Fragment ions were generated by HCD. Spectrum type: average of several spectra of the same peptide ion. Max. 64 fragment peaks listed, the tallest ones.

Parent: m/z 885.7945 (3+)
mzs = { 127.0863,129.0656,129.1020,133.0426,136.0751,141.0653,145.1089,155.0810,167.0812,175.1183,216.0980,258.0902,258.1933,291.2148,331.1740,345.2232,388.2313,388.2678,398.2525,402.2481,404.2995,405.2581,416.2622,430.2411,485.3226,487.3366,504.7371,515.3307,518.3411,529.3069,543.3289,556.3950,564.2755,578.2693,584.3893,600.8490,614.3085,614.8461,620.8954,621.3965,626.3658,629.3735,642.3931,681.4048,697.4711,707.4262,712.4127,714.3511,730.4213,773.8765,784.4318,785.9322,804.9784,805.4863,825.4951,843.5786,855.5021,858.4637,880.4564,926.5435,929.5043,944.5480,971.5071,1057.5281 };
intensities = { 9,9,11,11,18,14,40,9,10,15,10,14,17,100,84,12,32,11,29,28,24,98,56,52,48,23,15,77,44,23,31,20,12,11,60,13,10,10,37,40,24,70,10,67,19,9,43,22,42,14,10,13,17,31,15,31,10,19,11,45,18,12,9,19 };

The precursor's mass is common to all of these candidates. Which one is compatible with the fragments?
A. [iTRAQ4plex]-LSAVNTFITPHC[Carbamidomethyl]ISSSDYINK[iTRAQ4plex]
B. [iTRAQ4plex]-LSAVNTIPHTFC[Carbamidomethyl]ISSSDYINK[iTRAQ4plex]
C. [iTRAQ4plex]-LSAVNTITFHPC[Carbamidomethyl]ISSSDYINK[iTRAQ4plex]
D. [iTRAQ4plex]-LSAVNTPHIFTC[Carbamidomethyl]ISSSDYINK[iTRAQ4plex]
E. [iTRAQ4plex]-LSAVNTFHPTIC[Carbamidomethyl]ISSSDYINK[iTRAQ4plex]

Option C. b and y ions matched in the spectrum: 11 for A, 11 for B, 14 for C, 11 for D and 11 for E.

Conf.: confident, 99%
Fragment ions:
mz,ion
133.0426,imm. C(cam)
136.0751,imm. Y
145.1089,whole tag
216.0980,internal NT
258.0902,internal PC[Carbamidomethyl]
258.1933,b1
291.2148,y1
345.2232,b2
388.2313,y2-NH3
388.2678,a3
398.2525,b3-H2O
405.2581,y2
416.2622,b3
487.3366,a4
515.3307,b4
518.3411,y3
614.8461,b10^2+
629.3735,b5
681.4048,y4
712.4127,b6-H2O
714.3511,y11^2+
730.4213,b6
773.8765,y12-H2O^2+
825.4951,b7-H2O
926.5435,b8-H2O
944.5480,b8
1057.5281,y8